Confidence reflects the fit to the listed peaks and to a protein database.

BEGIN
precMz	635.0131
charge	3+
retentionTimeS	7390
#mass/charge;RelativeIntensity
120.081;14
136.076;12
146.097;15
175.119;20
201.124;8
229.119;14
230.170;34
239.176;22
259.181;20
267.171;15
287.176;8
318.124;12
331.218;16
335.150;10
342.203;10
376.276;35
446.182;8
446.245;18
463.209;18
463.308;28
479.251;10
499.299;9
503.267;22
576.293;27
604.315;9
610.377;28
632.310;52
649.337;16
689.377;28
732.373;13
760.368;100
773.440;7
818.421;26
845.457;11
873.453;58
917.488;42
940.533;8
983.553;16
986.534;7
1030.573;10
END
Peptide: (+229.16)-TDGEQLIVEILQC(+57.02)R
P(correct): 99%
Chemical formula: C78[13C]4H140N21[15N]O27S
Mass error: +4.8 ppm
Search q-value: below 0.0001
Taxon: Mus musculus
Observed mass: 1902.017 Da
Order not fixed by the main ion series: none
Fragment matches:
175.119 → y1
201.124 → int VE-28
229.119 → int VE
230.170 → whole tag
318.124 → y2-17
331.218 → b1
335.150 → y2
342.203 → int IVE
446.182 → y3-17
446.245 → b2
463.209 → y3
503.267 → b3
576.293 → y4
604.315 → a4
632.310 → b4
689.377 → y5
732.373 → a5
760.368 → b5
818.421 → y6
845.457 → a6
873.453 → b6
917.488 → y7
986.534 → b7
1030.573 → y8

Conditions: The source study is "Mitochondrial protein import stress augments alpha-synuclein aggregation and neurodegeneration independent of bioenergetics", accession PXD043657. Sample species: Mus musculus. Recorded for this sample: material: spinal cord, Triton X-100 insoluble fraction; extract: 0.5% Triton X-100 insoluble fraction. Protease for the digest: trypsin. Measured on Orbitrap Fusion Lumos.